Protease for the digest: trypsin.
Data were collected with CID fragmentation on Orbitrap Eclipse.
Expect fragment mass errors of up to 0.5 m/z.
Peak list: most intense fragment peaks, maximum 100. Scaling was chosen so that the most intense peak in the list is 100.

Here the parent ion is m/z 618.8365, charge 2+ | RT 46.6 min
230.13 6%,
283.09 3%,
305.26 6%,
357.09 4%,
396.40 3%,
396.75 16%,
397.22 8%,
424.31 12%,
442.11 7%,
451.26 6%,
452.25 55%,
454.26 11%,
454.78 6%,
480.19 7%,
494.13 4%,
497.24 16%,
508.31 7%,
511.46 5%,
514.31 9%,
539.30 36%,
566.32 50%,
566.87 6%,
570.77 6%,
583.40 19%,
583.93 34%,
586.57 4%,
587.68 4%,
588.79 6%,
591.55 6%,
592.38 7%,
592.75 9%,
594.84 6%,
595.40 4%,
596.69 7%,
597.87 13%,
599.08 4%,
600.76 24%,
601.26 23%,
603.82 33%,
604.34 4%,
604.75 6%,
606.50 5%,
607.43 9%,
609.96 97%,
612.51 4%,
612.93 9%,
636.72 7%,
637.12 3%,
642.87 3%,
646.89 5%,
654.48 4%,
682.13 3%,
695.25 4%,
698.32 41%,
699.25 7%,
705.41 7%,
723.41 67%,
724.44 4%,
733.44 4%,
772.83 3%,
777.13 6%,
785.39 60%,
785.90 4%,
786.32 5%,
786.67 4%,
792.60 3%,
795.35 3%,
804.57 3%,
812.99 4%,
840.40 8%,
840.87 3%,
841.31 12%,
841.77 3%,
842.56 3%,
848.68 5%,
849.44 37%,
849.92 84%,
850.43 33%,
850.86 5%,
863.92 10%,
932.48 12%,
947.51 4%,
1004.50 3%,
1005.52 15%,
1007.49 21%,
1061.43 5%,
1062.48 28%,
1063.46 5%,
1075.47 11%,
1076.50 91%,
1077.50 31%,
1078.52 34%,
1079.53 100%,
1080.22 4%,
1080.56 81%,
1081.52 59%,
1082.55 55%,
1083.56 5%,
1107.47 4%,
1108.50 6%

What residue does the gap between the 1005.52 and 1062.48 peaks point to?
The residue matching the gap of 56.96 is glycine (G), residue mass 57.02.

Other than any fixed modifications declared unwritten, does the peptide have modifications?
Yes. What should be reported: a TMTpro tag on the N-terminus.

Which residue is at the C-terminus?
That is arginine (R).

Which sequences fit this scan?
1) [+304.2071]-FSPSPGQGR [99%]

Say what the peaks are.
mz,ion
424.31,a1
452.25,b1
497.24,y5-NH3
514.31,y5
539.30,b2
601.26,y6
609.96,precursor-H2O++
698.32,y7
699.25,y7 isotope
705.41,b4-H2O
723.41,b4
724.44,b4 isotope
785.39,y8
1005.52,b7
1062.48,b8
1063.46,b8 isotope

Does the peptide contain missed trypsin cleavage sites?
Zero missed sites.

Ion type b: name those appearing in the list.
b1, b2, b4, b7 and b8.

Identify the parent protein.
Circadian input-output histidine kinase CikA (KY5_2675, A0A291Q895), residues 121 to 129.